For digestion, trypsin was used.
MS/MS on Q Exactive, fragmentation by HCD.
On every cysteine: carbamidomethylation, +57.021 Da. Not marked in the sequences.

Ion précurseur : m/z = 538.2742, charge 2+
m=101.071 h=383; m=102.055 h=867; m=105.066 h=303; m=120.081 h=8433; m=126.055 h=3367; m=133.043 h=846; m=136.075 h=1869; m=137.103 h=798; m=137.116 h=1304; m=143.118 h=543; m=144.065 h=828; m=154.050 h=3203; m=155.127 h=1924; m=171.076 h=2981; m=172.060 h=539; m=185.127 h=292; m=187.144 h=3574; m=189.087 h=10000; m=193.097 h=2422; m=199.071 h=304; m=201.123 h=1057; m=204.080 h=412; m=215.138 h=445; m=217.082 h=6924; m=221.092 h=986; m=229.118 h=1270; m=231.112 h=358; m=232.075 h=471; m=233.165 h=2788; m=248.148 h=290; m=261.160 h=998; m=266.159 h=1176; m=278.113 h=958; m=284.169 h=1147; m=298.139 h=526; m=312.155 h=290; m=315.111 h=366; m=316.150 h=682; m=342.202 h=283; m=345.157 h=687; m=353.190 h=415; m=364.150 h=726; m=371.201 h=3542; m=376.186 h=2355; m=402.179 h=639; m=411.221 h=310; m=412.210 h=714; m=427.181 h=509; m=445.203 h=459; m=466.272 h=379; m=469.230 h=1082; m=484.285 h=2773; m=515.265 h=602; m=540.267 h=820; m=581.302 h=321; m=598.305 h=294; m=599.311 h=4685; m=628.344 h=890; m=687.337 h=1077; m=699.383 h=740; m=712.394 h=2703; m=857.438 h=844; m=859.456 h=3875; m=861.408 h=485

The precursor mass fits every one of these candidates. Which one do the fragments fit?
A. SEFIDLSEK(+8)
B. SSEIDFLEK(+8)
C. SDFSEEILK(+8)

The answer is A, SEFIDLSEK(+8).

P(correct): 0.99
Marked peaks:
mz,ion
155.13,y1+
284.17,y2+
371.20,y3+
484.29,y4+
599.31,y5+
712.39,y6+
859.46,y7+
217.08,b2+
364.15,b3+
137.12,y1-H2O+
266.16,y2-H2O+
353.19,y3-H2O+
466.27,y4-H2O+
581.30,y5-H2O+
199.07,b2-H2O+
687.34,b6-H2O+
189.09,a2+
201.12,internal LS
229.12,internal ID
233.17,internal FI-CO
261.16,internal FI
298.14,internal DLS-H2O
316.15,internal DLS
342.20,internal IDL
376.19,internal FID
102.06,immonium E
120.08,immonium F